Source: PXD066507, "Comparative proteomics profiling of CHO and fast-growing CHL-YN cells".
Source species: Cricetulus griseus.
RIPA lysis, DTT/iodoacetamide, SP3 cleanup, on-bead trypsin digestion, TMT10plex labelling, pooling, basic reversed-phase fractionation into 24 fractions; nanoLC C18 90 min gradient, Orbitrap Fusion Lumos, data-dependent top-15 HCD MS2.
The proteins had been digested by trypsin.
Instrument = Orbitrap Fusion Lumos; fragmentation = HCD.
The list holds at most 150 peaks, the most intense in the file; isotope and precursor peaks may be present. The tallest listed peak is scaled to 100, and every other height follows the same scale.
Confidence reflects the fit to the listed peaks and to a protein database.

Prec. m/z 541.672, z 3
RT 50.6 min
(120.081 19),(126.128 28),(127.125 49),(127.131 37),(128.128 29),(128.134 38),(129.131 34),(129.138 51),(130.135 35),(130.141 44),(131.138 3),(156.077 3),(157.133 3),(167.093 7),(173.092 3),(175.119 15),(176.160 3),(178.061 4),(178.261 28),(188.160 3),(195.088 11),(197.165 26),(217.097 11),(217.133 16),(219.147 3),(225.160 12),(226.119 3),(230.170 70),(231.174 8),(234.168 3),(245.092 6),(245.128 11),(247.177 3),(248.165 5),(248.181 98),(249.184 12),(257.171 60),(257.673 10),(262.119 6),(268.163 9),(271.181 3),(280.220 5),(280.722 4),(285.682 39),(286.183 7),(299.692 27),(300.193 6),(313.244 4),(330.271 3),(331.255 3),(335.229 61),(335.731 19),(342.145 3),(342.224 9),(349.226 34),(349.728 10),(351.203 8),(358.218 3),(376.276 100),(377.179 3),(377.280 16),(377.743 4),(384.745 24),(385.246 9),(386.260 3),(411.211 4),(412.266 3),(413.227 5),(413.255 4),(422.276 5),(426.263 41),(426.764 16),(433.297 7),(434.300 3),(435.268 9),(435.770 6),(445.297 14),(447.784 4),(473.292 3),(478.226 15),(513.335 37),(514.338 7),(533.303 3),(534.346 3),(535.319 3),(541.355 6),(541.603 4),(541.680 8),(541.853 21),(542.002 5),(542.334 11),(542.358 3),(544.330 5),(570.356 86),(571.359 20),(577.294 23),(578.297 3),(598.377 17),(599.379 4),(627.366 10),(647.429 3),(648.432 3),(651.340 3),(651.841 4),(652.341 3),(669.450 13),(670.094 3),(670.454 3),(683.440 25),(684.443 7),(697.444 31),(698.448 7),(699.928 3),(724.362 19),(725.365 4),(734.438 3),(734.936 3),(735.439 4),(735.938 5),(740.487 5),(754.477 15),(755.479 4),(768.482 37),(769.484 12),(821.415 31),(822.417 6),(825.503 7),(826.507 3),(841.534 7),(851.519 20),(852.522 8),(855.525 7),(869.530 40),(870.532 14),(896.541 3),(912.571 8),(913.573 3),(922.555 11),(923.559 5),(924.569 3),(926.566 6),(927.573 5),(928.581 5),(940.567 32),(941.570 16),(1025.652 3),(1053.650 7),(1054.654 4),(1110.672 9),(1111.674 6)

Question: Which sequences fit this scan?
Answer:
* [+229.1629]-LDLNLAAAVHK[+229.1629] (prob. 95%)

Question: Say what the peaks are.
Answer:
m/z 126.128: reporter ion
m/z 127.125: reporter ion
m/z 127.131: reporter ion
m/z 128.128: reporter ion
m/z 128.134: reporter ion
m/z 129.131: reporter ion
m/z 129.138: reporter ion
m/z 130.135: reporter ion
m/z 130.141: reporter ion
m/z 131.138: reporter ion
m/z 230.170: intact tag
m/z 231.174: intact tag iso1
m/z 257.171: y2++
m/z 257.673: y2++ iso1
m/z 342.224: y4++
m/z 376.276: y1
m/z 377.280: y1 iso1
m/z 377.743: y5++
m/z 513.335: y2
m/z 514.338: y2 iso1
m/z 683.440: y4
m/z 684.443: y4 iso1
m/z 754.477: y5
m/z 755.479: y5 iso1
m/z 841.534: a6
m/z 851.519: b6-H2O
m/z 852.522: b6-H2O iso1
m/z 869.530: b6
m/z 870.532: b6 iso1
m/z 912.571: a7
m/z 913.573: a7 iso1
m/z 922.555: b7-H2O
m/z 923.559: b7-H2O iso1
m/z 924.569: b7-H2O iso2
m/z 940.567: b7
m/z 941.570: b7 iso1
m/z 1110.672: b9
m/z 1111.674: b9 iso1

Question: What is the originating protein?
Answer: [histone H3]-trimethyl-L-lysine(4) demethylase (H671_xg20525, A0A061HXL3), residues 700 to 710; the same sequence is also encoded elsewhere (other genes: 1).

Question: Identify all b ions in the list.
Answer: b6, b7 and b9.

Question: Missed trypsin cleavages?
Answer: The peptide contains none.